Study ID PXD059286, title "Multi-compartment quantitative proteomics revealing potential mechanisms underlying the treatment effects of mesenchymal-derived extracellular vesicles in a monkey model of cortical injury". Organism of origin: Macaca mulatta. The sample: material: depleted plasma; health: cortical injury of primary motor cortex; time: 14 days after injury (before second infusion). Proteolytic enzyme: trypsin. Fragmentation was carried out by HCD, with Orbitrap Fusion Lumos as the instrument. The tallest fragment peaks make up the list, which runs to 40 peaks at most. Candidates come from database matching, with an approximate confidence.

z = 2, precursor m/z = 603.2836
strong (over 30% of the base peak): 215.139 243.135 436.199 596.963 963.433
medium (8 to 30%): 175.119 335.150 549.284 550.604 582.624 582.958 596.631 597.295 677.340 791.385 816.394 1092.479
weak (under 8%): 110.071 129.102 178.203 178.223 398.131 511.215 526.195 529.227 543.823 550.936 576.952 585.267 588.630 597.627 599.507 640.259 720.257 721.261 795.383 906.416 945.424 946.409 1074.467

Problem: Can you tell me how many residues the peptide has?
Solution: The peptide has 10 residues.

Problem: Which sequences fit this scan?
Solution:
#1 LEGDNQITC[Carbamidomethyl]R (very strong)

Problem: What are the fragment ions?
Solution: 175.119 [y1+]; 215.139 [a2+]; 243.135 [b2+]; 335.150 [y2+]; 436.199 [y3+]; 511.215 [b5-H2O+]; 529.227 [b5+]; 549.284 [y4+]; 640.259 [b6-NH3+]; 677.340 [y5+]; 791.385 [y6+]; 906.416 [y7+]; 945.424 [y8-H2O+]; 946.409 [y8-NH3+]; 963.433 [y8+]; 1074.467 [y9-H2O+]; 1092.479 [y9+]

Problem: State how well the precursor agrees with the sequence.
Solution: The theoretical m/z is 603.2826, which gives an error of +1.7 ppm.